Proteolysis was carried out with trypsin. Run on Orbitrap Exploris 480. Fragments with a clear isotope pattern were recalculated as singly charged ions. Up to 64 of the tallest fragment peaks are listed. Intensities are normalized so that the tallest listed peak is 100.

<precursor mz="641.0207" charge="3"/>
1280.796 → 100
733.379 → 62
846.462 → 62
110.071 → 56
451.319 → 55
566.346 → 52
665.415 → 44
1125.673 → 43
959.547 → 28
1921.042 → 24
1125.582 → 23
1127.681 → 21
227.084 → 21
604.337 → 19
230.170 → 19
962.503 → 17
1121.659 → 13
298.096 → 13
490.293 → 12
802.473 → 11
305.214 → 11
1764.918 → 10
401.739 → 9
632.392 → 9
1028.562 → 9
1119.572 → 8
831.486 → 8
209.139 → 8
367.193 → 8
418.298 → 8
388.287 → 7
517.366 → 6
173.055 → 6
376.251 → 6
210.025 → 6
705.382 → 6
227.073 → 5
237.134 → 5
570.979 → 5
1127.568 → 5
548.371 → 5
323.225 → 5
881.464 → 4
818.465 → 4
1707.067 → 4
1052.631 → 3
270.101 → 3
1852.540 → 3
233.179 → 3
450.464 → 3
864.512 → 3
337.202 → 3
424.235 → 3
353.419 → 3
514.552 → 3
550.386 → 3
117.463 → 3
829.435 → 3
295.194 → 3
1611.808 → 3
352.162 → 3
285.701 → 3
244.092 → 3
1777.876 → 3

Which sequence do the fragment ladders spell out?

The precursor's neutral mass is 1920.040 Da, given m/z 641.0207 and charge 3+.

From the C-terminus, the y series, with water plus one proton (19.018) as its origin:
y1 451.319: +432.301 = K(+304.21)
y2 566.346: +115.027 = D
y3 665.415: +99.069 = V
y4 802.473: +137.058 = H
y5 962.503: +160.030 = C(+57.02)
The last y ion falls 958.54 short of MH+, which corresponds to a gap of unknown composition

b series, read from the N-terminus, beginning at a proton (1.007):
b1 376.251: +375.244 = A with the terminal +304.21
b2 490.293: +114.042 = N
b3 604.337: +114.044 = N
b4 733.379: +129.042 = E
b5 846.462: +113.083 = L/I
b6 959.547: +113.085 = L/I
b7 1119.572: +160.025 = C(+57.02)

Matched peptide: (+304.21)-ANNELIC(+57.02)HVDK(+304.21). Calculated mass: 1920.038 Da. Note that the steps do not separate L from I.

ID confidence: very high, 99%
Assignments: y1 451.319, y2 566.346, y3 665.415, y4 802.473, y4++ 401.739, y5 962.503, b1 376.251, b2 490.293, b3 604.337, b4 733.379, b5 846.462, b6 959.547, b7 1119.572, b5-NH3 829.435, a4 705.382, a5 818.465, p 1921.042, HV-CO internal 209.139, HV internal 237.134, NE internal 244.092, C(+57.02)H-CO internal 270.101, C(+57.02)H internal 298.096, HVD internal 352.162, H immonium 110.071, tag ion 305.214